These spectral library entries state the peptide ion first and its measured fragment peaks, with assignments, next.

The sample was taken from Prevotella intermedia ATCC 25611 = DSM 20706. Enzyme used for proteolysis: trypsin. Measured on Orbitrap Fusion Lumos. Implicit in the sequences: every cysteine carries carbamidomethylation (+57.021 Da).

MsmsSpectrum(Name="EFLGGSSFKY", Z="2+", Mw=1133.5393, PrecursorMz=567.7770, mass_to_charge=[84.080,86.096,101.071,102.055,110.071,120.080,129.066,129.102,130.086,136.075,147.113,165.102,171.113,175.118,182.081,183.113,185.165,187.108,197.128,209.139,215.139,228.134,231.113,233.165,244.165,249.123,253.093,259.108,271.103,272.172,274.187,276.171,277.118,309.126,310.176,372.192,383.135,390.177,400.162,408.188,418.172,429.214,436.183,457.245,458.241,486.234,521.273,544.278,628.286,631.310,642.286,663.804,677.362,677.799,679.797,688.330,692.316,706.820,714.328,727.336,736.341,745.352,797.417,858.435], abundance=[11,74,9,6,25,41,7,78,6,21,19,5,10,8,10,8,6,6,7,7,7,9,45,7,17,100,7,22,7,6,8,27,44,8,38,18,5,6,6,11,13,10,10,12,6,10,5,9,13,8,10,8,7,6,9,21,7,6,14,10,9,100,8,50], ion=["immonium K-NH3","immonium L/I","","a1","","immonium F","","","","immonium Y","","","internal LG","","y1","","","","","","","internal LGG","","","","a2","","b2-H2O","","","","internal FK","b2","","y2","b3-H2O","","","","","","b4-H2O","","y3","","b5-H2O","","y4","","y5","","","","","","y6","","","","y7-H2O","","y7","","y8"])
Confidence: 99%

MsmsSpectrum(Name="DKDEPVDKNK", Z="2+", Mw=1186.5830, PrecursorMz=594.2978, mass_to_charge=[110.071,129.097,129.102,129.107,130.086,147.113,175.119,184.107,187.107,198.124,199.108,207.124,209.092,215.102,223.108,226.118,235.119,244.129,251.102,261.156,272.123,312.156,341.145,359.156,389.251,401.168,440.250,467.747,468.248,486.270,488.199,488.254,504.278,528.271,536.785,546.276,552.781,554.293,561.792,562.296,562.793,571.305,576.779,577.281,584.787,585.791,603.352,642.368,682.388,684.321,700.395,701.383,702.377,799.348,824.427,829.441,842.435,843.438,869.455,926.459,927.446,935.487,944.469,1060.520], abundance=[11,5,100,6,7,15,13,6,5,6,5,7,17,5,7,33,17,24,5,22,5,6,9,18,20,7,6,6,17,8,15,7,13,6,14,5,11,5,6,9,12,23,5,6,11,21,5,15,5,5,34,25,7,5,5,24,18,26,7,5,15,8,35,8], ion=["","","y1-H2O","","y1-NH3","y1","","","internal VD-CO","","","","","internal VD","","b2-H2O","","b2","","y2","","internal PVD","b3-H2O","b3","y3","","internal PVDK","","","y4-H2O","b4","","y4","y9-NH3 2+","y9 2+","","","internal PVDKN","","","","","","","","prec-NH3 2+","y5","","y6-H2O","b6","y6","","","b7","","y7","","","","y8-H2O","b8","","y8",""])
Confidence: 99%